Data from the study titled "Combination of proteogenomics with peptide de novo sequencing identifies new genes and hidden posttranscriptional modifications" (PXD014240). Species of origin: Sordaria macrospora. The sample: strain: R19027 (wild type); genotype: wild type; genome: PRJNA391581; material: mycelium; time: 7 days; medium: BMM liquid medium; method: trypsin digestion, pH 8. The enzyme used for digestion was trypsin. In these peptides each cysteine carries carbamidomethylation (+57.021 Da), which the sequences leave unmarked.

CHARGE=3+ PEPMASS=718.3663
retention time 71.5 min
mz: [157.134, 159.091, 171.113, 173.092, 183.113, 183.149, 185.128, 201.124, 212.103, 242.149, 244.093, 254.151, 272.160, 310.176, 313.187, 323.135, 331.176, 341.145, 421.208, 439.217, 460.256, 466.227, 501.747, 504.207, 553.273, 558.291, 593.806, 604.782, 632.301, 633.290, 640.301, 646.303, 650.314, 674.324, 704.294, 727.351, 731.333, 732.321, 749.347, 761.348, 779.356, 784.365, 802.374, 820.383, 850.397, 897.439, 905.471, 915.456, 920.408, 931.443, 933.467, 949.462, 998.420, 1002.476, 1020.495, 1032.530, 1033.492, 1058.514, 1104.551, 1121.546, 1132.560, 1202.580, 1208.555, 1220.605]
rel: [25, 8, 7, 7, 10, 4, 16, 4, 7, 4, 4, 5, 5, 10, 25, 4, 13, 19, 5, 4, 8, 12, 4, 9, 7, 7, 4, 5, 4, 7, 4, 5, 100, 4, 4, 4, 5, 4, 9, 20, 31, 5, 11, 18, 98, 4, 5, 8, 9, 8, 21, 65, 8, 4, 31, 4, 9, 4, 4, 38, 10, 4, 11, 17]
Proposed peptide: AIQFSTDGIVTAVAEPNEYK (99%)
Monoisotopic mass: 2152.0688 Da
Mass error: +3.8 ppm
Bonds covered: 13 of 19
Protein match: Streptomycin biosynthesis protein StrI (SMACR_04219, A0A8S8ZR15)
Stretches of unproven order: A1-I2, S5-G8, P16-N17, Y19-K20
Peak identities: y2 +YK = 310.176; y3 +E = 439.217; y5 +PN = 650.314; y6 +E = 779.356; y7 +A = 850.397; y8 +V = 949.462; y9 +A = 1020.495; y10 +T = 1121.546; y11 +V = 1220.605; b2 +AI = 185.128; b3 +Q = 313.187; b4 +F = 460.256; b8 = 820.383; b9 +I = 933.467; b10 +V = 1032.530; y3-H2O = 421.208; y5-H2O = 632.301; y5-NH3 = 633.290; y6-H2O = 761.348; y8-H2O = 931.443; y8-H2O++ = 466.227; y9-H2O++ = 501.747; b8-H2O = 802.374; b9-H2O = 915.456; a2 = 157.134; a9 = 905.471; int(GI) = 171.113; int(TA) = 173.092; int(VT-H2O) = 183.113; int(VT) = 201.124; int(PN) = 212.103; int(IQ) = 242.149; int(NE) = 244.093; int(VTA-H2O) = 254.151; int(VTA) = 272.160; int(EPN-H2O) = 323.135; int(EPN) = 341.145; int(PNEY) = 504.207